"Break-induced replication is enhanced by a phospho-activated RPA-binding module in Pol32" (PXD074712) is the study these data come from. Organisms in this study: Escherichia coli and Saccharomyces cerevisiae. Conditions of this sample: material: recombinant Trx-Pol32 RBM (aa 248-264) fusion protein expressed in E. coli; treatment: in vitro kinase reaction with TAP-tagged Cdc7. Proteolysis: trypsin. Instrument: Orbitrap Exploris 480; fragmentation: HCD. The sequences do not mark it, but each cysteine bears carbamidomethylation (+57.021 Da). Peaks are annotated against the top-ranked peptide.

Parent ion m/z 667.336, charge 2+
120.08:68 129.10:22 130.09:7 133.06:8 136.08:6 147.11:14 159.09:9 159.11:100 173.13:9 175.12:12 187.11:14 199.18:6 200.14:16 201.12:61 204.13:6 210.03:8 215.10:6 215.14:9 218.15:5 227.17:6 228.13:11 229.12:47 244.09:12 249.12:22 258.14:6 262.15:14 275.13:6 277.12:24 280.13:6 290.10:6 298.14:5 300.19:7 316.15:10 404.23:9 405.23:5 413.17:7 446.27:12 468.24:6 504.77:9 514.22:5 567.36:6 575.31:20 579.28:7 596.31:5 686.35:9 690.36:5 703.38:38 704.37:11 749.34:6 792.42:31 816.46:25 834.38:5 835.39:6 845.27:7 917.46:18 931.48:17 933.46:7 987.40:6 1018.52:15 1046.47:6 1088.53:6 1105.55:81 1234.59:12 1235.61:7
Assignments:
ion	m/z
y1	175.12
y2	262.15
y4	446.27
y5	575.31
y6	703.38
y7	816.46
y8	931.48
y9	1018.52
y10	1105.55
y11	1234.59
b2	229.12
b3	316.15
b3-H2O	298.14
a2	201.12
Sequence: VESSDIQEALSR (confidence 99%)
Modifications: none; Formula: C54H92N16O23; Theoretical neutral mass: 1332.6521 Da; Cleavages seen: 10 of 11; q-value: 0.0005; From protein: DNA replication licensing factor MCM4 (MCM4, P30665); Residues: 898-909; Species: Saccharomyces cerevisiae; Precursor neutral mass: 1332.657 Da